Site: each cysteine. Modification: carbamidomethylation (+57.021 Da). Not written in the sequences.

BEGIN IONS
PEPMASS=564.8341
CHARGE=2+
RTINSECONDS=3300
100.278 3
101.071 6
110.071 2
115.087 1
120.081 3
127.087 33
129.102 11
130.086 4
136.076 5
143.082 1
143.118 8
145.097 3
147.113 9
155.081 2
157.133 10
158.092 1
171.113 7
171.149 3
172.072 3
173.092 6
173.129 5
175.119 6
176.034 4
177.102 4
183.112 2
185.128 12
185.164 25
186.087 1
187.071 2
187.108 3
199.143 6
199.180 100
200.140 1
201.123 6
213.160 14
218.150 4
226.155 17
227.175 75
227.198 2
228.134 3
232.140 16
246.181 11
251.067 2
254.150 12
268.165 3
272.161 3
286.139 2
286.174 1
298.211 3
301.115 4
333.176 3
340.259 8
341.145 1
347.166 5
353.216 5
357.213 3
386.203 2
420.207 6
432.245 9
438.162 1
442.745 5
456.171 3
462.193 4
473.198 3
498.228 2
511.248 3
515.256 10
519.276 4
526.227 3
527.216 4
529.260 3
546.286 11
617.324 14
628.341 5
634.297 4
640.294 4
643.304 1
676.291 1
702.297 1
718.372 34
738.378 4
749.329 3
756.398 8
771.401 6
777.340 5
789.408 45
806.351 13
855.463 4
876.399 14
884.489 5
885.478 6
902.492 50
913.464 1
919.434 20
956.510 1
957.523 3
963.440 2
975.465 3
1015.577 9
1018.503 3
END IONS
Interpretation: ILLATANGEVK [99%]
Molecular formula: C50H89N13O16 | Theoretical neutral mass: 1127.6550 Da | Share of listed intensity explained: 56% | Bond coverage: 9 of 10 | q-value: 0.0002
Assigned peaks: 129.10 y1-H2O, 130.09 y1-NH3, 145.10 internal AT-CO, 147.11 y1, 155.08 internal AT-H2O, 157.13 internal LA-CO, 158.09 internal AN-CO, 172.07 internal NG, 173.09 internal AT, 185.13 internal LA, 186.09 internal AN, 187.07 internal GE, 199.18 a2, 227.18 b2, 246.18 y2, 268.17 internal LAT-H2O, 286.14 internal GEV, 286.17 internal LAT, 298.21 internal LLA, 301.12 internal NGE, 340.26 b3, 357.21 y3-H2O, 386.20 y8-H2O++, 432.25 y4, 442.75 y9-H2O++, 529.26 y5-NH3, 546.29 y5, 617.32 y6, 718.37 y7, 771.40 y8-H2O, 789.41 y8, 884.49 y9-H2O, 902.49 y9, 1015.58 y10

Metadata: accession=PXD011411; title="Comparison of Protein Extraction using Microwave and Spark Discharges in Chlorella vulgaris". Sample species: Chlorella vulgaris. Experimental condition: material: whole cells; treatment: spark discharge; extract: pellet; time: directly processed. The peptides result from digestion with trypsin. MS/MS on Q Exactive, fragmentation by HCD.